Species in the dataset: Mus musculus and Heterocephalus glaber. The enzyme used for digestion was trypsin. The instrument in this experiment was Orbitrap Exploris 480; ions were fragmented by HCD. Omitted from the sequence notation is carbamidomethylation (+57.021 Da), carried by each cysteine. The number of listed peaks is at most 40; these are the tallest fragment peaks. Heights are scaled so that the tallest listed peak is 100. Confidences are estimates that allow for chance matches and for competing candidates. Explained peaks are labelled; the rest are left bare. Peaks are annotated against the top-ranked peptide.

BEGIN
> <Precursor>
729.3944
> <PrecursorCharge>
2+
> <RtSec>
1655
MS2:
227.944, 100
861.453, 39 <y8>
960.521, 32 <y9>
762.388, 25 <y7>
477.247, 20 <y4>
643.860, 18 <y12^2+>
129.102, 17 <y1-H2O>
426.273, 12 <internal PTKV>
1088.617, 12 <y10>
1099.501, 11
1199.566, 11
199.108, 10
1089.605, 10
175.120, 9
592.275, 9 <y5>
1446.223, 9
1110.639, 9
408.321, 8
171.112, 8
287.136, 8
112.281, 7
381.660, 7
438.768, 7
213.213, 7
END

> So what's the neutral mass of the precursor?
The value is 1456.774 Da, the product of (m/z − 1.00728) and 2.

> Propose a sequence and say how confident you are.
  GNPTKVVAVDCGIK (0.99)

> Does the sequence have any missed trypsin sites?
Yes, 1: after K5.